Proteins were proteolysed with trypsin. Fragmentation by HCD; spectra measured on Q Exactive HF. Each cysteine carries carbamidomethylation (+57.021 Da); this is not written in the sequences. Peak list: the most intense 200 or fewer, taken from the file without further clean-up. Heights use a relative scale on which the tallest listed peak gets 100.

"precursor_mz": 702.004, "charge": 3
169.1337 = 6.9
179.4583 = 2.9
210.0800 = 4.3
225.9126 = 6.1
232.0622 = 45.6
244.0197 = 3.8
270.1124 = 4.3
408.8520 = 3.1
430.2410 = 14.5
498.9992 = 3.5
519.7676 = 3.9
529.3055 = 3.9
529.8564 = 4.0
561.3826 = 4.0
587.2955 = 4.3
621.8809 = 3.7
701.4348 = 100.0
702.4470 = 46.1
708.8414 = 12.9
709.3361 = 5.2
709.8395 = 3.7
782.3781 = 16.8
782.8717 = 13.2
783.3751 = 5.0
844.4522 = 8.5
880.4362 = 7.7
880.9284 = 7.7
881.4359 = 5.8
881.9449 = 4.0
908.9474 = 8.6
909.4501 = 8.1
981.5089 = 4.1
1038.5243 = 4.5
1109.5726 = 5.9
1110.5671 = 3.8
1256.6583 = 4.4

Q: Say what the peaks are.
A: {"430.2410": "y4", "529.3055": "y5", "844.4522": "y8", "981.5089": "y9", "1038.5243": "y10", "519.7676": "y10^2+", "1109.5726": "y11", "1256.6583": "y12", "708.8414": "y13^2+", "782.3781": "y14^2+", "880.4362": "y16^2+", "908.9474": "y17^2+", "270.1124": "b3-18", "909.4501": "y17^2+ isotope", "1110.5671": "y11 isotope"}

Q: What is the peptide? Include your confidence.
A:
- GTEGPVFCFAGHTDVVPTGR, confident, 99%

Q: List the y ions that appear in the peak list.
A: y4, y5, y8, y9, y10, y11, y12, y13, y14, y16 and y17.

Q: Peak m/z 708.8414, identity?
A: m/z 708.8414 represents y13^2+, namely the last 13 residues (CFAGHTDVVPTGR), charge 2+.

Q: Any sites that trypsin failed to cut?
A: No missed sites.